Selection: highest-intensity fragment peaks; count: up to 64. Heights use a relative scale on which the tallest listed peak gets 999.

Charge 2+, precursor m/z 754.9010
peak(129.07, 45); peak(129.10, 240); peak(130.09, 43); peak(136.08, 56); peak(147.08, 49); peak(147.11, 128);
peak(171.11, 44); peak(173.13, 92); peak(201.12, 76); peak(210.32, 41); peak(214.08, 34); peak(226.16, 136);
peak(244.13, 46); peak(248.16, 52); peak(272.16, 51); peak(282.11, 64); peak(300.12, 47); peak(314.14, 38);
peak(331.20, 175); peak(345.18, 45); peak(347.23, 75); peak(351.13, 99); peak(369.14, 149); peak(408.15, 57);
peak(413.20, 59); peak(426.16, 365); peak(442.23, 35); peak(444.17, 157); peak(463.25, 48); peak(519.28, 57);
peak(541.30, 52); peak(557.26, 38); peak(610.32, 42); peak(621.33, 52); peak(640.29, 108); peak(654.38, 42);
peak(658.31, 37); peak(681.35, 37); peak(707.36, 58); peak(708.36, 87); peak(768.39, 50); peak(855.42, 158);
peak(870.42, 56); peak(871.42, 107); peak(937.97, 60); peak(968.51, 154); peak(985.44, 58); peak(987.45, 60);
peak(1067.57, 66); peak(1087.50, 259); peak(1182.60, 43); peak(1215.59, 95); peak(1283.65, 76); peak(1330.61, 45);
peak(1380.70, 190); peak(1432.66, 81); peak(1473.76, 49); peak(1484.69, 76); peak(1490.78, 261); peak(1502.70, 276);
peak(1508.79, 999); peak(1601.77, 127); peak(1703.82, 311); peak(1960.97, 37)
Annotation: 147.11 is y1; 248.16 is y2; 463.25 is y5; 610.32 is y6; 681.35 is y7; 768.39 is y8; 855.42 is y9; 968.51 is y10; 1067.57 is y11; 1182.60 is y12; 1283.65 is y13; 1380.70 is y14; 226.16 is b2; 442.23 is b4; 541.30 is b5; 654.38 is b6; 129.10 is y1-H2O; 130.09 is y1-NH3; 331.20 is y3-H2O; 1508.79 is p; 314.14 is int. PTD; 413.20 is int. PTDV
Sequence: KPTDVLSSAFGGTTK 99%
Modified residues: none | Chemical formula: C66H109N17O23 | Monoisotopic mass: 1507.7882 Da | Precursor mass error: -0.5 ppm | Matched intensity: 42% | Bond coverage: 12 of 14 | Organism: Nitrososphaera viennensis | Precursor neutral mass: 1507.787 Da | Residues whose order the peaks leave open: G11-T13

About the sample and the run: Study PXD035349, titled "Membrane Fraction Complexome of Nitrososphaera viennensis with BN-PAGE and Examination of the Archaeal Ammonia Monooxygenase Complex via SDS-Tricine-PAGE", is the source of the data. Species sampled: Nitrososphaera viennensis EN76. Recorded for this sample: strain: EN76; material: membrane fraction; medium: freshwater medium with ammonium chloride and pyruvate; setting: continuous bioreactor culture; extract: n-dodecyl-beta-D-maltoside solubilised membrane proteins, gel bands. Digestion of the proteins employed trypsin. The mass spectrometer was Q Exactive HF. Processing: isotope clusters collapsed and converted to charge 1; other peaks left as measured.